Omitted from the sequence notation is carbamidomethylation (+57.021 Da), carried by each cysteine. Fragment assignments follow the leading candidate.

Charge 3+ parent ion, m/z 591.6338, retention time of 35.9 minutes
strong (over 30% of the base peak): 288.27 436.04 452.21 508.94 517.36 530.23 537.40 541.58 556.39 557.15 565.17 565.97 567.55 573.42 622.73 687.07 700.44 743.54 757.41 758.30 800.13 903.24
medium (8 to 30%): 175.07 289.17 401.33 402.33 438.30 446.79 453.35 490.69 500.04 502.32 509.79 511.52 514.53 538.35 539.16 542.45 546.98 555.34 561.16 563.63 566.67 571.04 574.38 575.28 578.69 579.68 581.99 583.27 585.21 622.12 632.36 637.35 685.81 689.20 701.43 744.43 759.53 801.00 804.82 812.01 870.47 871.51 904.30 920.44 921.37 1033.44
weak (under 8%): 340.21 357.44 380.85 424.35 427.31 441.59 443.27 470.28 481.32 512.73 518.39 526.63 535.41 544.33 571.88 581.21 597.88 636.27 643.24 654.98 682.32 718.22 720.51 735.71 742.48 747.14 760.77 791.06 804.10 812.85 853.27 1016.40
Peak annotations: y(1) 175.07 | y(2) 288.27 | y(3) 401.33 | y(4) 530.23 | y(5) 643.24 | y(6) 700.44 | y(7) 757.41 | y(8) 870.47 | y(8)^2+ 436.04 | y(15)^2+ 742.48 | b(5) 561.16 | b(6) 632.36 | b(7) 747.14 | b(8) 804.10 | b(9) 903.24 | b(9)^2+ 452.21 | b(10) 1016.40 | b(10)^2+ 508.94 | b(11)^2+ 537.40 | b(13)^2+ 622.73 | b(14)^2+ 687.07 | b(15)^2+ 743.54 | b(16)^2+ 800.13 | y(6)-H2O 682.32 | y(6) 13C 701.43 | y(7) 13C 758.30 | y(8) 13C 871.51 | b(9) 13C 904.30
Proposed sequence: CEGVDADGVIGGIELLR - 0.99
PTMs: only the fixed ones
Theoretical neutral mass: 1771.8774 Da
Mass error: +1.2 ppm
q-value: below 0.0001
Measured neutral mass: 1771.880 Da
Order taken from the database: C1-E2, G3-D5

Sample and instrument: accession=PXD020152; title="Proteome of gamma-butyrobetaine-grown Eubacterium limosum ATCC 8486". Organism of origin: Eubacterium limosum. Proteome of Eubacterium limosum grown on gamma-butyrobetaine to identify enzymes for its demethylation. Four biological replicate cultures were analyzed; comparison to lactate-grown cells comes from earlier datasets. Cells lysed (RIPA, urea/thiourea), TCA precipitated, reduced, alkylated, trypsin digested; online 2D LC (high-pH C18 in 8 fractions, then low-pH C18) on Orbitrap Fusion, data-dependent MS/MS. Experimental condition: strain: ATCC 8486; genome: CP019962.1; material: cells; treatment: gamma-butyrobetaine as growth substrate; dose: 50 mM; medium: defined anaerobic low salt medium. The protease here was trypsin. MS instrument: Orbitrap Fusion. Fragments were measured at unit resolution, so match them within 0.5 m/z.